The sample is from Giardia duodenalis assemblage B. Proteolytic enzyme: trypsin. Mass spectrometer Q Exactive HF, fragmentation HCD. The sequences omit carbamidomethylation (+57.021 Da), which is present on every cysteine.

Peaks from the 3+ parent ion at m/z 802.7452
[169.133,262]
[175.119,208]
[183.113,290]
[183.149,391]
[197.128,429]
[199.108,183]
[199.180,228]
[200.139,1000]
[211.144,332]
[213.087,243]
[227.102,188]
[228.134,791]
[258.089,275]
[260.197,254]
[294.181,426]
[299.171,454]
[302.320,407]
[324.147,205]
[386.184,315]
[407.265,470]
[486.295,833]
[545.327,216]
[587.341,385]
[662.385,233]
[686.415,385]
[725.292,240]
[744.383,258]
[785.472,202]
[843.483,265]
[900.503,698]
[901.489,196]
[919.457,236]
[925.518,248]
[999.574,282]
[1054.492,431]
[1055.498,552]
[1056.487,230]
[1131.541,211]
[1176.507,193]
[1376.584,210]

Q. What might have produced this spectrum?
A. PVPIPGTPCPDFEVDVVTPELK - almost certain

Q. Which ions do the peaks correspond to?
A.
169.133	a2+
183.149	internal-PI-CO
197.128	b2+
199.108	internal-TP
211.144	internal-PI
213.087	internal-PD
227.102	internal-PE
258.089	internal-PC
260.197	y2+
294.181	b3+
407.265	b4+
486.295	y4+
587.341	y5+
662.385	b7+
686.415	y6+
744.383	y13++
785.472	y7+
900.503	y8+
919.457	b9+
999.574	y9+
1131.541	b11+

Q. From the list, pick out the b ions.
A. b2, b3, b4, b7, b9 and b11.

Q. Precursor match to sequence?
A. -2.1 ppm, based on a calculated m/z of 802.7469.

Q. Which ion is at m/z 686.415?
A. The signal at m/z 686.415 is annotated y6+: the last 6 residues (VTPELK), charge 1+.

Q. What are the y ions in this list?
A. y2, y4, y5, y6, y7, y8, y9 and y13.